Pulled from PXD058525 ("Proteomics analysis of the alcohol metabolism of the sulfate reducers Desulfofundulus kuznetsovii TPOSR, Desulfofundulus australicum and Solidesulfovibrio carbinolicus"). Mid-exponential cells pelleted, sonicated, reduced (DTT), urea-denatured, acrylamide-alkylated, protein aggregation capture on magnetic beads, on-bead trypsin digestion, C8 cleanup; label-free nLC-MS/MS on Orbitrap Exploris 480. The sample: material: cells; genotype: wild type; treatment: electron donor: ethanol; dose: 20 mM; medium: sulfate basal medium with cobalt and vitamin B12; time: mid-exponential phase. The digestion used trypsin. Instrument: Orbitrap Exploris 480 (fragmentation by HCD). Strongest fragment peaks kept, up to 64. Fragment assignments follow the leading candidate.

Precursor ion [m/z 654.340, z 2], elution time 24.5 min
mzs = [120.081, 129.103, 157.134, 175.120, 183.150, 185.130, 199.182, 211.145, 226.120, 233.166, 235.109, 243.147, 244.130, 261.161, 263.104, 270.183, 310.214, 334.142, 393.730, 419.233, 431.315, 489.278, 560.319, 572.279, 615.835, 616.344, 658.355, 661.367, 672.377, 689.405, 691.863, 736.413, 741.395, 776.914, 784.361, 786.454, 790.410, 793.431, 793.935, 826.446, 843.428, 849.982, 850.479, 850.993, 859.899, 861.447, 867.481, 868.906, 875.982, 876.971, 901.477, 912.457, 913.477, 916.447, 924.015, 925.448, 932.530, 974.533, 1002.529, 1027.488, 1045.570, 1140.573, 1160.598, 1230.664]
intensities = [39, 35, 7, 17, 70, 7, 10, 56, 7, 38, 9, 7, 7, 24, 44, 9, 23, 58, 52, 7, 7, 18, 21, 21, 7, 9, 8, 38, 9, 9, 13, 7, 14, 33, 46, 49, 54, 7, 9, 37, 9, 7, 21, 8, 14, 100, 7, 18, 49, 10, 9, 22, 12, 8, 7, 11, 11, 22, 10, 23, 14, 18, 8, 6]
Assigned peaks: imm. F (120.081), y1 (175.120), internal-TAA-H2O (226.120), a2 (235.109), internal-TAA (244.130), b2 (263.104), b3 (334.142), y5 (489.278), y6 (560.319), y7 (661.367), y8 (790.410), y9 (861.447), y10 (974.533), y11 (1045.570), y12 (1160.598)
Ranking:
  FDALAETAAATAR (99%)
PTMs: none
Molecular formula: C56H90N16O20
Calculated mass: 1306.6517 Da
Backbone bonds with an ion: 9 of 12
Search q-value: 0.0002
Precursor neutral mass: 1306.665 Da
Residues the ladder does not order: A9-A12